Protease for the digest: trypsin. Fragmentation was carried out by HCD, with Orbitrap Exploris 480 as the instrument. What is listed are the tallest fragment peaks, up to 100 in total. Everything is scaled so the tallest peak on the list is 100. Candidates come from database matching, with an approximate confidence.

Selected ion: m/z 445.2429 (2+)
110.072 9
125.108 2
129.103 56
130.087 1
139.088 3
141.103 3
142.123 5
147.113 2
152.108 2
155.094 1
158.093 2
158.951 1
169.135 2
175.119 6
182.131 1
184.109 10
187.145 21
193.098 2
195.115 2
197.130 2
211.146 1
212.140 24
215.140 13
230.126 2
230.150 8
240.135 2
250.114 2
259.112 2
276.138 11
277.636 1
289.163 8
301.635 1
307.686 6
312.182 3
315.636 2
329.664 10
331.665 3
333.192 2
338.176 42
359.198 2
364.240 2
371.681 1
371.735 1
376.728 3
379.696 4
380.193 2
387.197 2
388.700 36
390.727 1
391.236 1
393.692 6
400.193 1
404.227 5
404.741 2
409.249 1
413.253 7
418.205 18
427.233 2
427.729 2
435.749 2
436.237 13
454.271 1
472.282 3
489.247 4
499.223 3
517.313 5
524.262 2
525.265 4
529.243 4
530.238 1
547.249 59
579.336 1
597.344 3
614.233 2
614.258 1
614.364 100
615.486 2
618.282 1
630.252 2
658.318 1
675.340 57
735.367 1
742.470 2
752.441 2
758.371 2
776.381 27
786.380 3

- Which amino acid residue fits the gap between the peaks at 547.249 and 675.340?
  The match is lysine (K): gap 128.091, residue mass 128.095.

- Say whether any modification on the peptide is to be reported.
  The answer is no.

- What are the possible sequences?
  LTKEEGGR (very high, 99%)

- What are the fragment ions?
  175.119  y(1)
289.163  y(3)
418.205  y(4)
547.249  y(5)
675.340  y(6)
338.176  y(6)^2
388.700  y(7)^2
215.140  b(2)
472.282  b(4)
158.093  y(1)-17
400.193  y(4)-18
529.243  y(5)-18
658.318  y(6)-17
329.664  y(6)-17^2
379.696  y(7)-18^2
197.130  b(2)-18
454.271  b(4)-18
187.145  a(2)
436.237  parent-18^2
212.140  internal-TK-18
230.150  internal-TK

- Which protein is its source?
  Elongation factor Tu (tuf, A0A6N7ILQ5, Desulfofundulus thermobenzoicus), residues 318 to 325 (shared; other genes: 1).

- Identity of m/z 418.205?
  The ion y(4) gives the peak at m/z 418.205; it corresponds to the last 4 residues (EGGR), charge 1+.